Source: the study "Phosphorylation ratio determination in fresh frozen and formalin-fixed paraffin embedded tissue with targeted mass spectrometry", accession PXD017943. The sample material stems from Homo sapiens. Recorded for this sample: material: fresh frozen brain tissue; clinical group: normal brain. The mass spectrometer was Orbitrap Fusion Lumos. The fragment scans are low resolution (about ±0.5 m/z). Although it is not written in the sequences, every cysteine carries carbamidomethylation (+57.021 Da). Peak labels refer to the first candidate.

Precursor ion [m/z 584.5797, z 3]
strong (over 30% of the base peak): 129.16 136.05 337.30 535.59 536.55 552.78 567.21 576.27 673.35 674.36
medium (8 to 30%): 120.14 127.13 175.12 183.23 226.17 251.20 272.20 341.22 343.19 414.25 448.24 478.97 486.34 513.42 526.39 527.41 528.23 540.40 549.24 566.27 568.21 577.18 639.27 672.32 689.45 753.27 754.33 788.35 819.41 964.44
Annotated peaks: y1 = 175.12; y6++ = 337.30; b4-H3PO4 = 343.19; y4 = 448.24; b12++ = 540.40; y5 = 576.27; b8-H3PO4 = 639.27; y6 = 673.35; y6 M+1 = 674.36; b10-H3PO4 = 753.27; b10-H3PO4 M+1 = 754.33; y7 = 788.35; b11 = 964.44
Ranking: {"DSAS(+79.97)PGAAGGLDPQDSAR": 0.80, "DS(+79.97)ASPGAAGGLDPQDSAR": 0.20}
Same sequence; the site is what is uncertain.
Protein: Potassium/sodium hyperpolarization-activated cyclic nucleotide-gated channel 2 (HCN2, Q9UL51)
Location: 865-882
Neutral mass: 1750.717 Da